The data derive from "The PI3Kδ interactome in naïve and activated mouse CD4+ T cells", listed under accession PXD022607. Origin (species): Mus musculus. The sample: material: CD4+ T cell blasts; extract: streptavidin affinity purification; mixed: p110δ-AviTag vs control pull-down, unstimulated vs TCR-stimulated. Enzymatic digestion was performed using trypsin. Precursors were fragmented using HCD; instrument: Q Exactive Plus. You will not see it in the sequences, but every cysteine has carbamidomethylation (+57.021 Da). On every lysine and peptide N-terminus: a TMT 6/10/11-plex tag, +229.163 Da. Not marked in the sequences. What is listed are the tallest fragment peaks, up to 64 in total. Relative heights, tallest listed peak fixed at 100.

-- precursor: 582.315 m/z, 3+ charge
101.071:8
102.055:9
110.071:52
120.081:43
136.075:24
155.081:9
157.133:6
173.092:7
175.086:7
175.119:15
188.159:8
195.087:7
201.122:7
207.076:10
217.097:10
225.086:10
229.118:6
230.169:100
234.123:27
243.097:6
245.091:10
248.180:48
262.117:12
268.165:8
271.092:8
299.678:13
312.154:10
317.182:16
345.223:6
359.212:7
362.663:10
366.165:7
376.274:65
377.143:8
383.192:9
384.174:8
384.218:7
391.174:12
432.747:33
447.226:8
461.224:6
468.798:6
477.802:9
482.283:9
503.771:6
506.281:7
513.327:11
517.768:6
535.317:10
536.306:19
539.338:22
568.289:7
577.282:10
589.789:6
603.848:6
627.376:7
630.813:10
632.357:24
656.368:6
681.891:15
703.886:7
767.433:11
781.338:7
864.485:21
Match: EAM(+15.99)M(+15.99)GLAQLYK
Est. probability: 0.45
Could also be: EAM(+15.99)M(+15.99)GLAQIYK (confidence 0.45)
Measured neutral mass: 1743.923 Da
Assignments, taking the likeliest candidate: 376.274 = y1; 539.338 = y2; 359.212 = b1; 577.282 = b3; 781.338 = b5; 101.071 = imm Q; 102.055 = imm E; 136.075 = imm Y; 230.169 = intact tag